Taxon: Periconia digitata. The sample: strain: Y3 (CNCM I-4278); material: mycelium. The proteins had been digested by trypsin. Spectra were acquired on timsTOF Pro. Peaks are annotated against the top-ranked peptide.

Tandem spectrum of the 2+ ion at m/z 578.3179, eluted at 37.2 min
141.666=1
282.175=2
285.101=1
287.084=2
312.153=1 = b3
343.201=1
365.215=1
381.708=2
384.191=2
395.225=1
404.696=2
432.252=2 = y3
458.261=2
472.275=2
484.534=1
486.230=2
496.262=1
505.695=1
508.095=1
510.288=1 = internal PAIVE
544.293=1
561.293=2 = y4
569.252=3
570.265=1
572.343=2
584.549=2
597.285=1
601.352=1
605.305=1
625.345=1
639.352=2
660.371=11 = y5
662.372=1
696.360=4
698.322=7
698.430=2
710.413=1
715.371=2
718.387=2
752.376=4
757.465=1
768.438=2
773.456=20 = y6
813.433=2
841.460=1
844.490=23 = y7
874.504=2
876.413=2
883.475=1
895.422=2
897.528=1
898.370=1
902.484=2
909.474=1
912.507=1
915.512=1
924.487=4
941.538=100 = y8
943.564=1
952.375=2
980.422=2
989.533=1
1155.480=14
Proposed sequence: DVPAIVEWVK (very strong)
Mods: none
Elemental formula: C55H86N12O15
Mass error: -10.6 ppm
Matched intensity: 59%
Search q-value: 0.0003
Protein: Methyltransferase domain-containing protein (PDIGIT_LOCUS5174, A0A9W4U9W6)
Protein positions: 293-302